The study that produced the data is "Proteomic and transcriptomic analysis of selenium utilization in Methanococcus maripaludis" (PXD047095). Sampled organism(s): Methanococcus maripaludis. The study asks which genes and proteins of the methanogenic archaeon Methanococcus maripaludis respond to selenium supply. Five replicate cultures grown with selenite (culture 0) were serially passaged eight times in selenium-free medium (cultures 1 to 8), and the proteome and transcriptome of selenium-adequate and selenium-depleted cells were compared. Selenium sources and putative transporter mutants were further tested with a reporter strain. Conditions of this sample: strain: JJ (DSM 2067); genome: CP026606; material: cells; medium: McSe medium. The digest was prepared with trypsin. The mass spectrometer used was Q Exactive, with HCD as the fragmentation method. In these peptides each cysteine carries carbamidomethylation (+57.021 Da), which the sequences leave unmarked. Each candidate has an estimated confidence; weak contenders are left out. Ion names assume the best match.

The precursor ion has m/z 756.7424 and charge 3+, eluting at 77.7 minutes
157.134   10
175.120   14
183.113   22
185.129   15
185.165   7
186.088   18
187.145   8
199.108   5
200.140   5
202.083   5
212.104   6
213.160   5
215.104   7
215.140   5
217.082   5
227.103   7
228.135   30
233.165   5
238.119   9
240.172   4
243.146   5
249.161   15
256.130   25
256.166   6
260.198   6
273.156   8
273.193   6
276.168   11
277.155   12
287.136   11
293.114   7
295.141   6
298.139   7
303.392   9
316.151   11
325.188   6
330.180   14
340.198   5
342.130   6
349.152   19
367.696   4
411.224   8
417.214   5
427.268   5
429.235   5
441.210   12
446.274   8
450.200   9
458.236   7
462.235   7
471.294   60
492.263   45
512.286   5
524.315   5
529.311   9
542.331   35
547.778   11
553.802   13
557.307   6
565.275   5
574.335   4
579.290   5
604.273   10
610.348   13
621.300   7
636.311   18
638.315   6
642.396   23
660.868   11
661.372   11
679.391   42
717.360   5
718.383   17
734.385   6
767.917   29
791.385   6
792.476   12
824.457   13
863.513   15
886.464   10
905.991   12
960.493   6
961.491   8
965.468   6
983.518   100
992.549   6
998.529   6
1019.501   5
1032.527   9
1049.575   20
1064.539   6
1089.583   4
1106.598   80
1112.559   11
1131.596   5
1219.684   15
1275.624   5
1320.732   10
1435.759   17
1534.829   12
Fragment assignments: y11 (1106.60), y4 (471.29), y6 (679.39), y5 (542.33), NI internal (228.14), y15++ (767.92), b2-NH3 (256.13), y10 (1049.58), GQY internal (349.15), GQ internal (186.09), y14 (1435.76), y14++ (718.38), y8 (863.51), AI internal (185.13), y12 (1219.68), YI-CO internal (249.16), b3 (330.18), y12++ (610.35), y11++ (553.80), y16++ (824.46), b4-NH3 (441.21), y15 (1534.83), y7 (792.48), YI internal (277.16), y17++ (905.99), TGQ internal (287.14), VDT internal (316.15), y13++ iso1 (661.37), y13++ (660.87), b5-NH3 (604.27), y13 (1320.73), AI-CO internal (157.13), TGQY internal (450.20), b2 (273.16), TI-CO internal (187.15), GQYI internal (462.24), b4 (458.24), IV-CO internal (185.17), VD internal (215.10), VDT-H2O internal (298.14), b5 (621.30), PN internal (212.10), y9 (992.55), y19++ (998.53), y2 (260.20), b6 (734.39), PNI internal (325.19), y6++ (340.20), NI-CO internal (200.14), b6-NH3 (717.36), IV internal (213.16), TI internal (215.14), IVDT internal (429.24), DT internal (217.08), b6++ (367.70)
ID: K(+43.01)TGQYIVDTIGGEAIHAPNIK
Estimated confidence: 75%
Close rivals: (+43.01)-KTGQYIVDTIGGEAIHAPNIK (prob. 10%)
Observed mass: 2267.205 Da